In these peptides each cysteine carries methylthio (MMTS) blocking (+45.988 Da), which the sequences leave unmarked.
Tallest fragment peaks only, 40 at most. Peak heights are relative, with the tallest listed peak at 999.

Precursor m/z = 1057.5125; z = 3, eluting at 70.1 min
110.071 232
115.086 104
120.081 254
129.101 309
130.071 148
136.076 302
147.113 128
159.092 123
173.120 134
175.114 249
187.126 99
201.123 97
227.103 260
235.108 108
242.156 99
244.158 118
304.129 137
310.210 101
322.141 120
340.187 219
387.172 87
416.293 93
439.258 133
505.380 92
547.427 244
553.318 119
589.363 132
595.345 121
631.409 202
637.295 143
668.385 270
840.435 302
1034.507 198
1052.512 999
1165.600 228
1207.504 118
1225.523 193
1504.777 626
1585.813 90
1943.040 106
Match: YASICQMN[Deamidated]GIVPIVEPEILPDGDHDLKR as its M+1 isotope (confidence 65%) / YASICQ[Deamidated]MN[Deamidated]GIVPIVEPEILPDGDHDLKR (confidence 20%) / something unlisted (confidence 15%)
Source protein: Fructose-bisphosphate aldolase (Q76BD9); Location: 141-168
Fragment annotation (first sequence):
110.071: H immonium
136.076: Y immonium
201.123: int. SI
227.103: int. EP
235.108: b2
304.129: b3-H2O
322.141: b3
340.187: int. PEI
439.258: int. PIVE
668.385: y5
840.435: y7
1034.507: y9-H2O
1052.512: y9
1165.600: y10
1504.777: y13
1943.040: y17

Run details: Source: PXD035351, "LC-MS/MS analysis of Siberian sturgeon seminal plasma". Material from Acipenser baerii was analysed. Recorded for this sample: material: seminal plasma; treatment: LH-RH injection. Digestion was done with trypsin. The spectra were recorded on Orbitrap Exploris 480.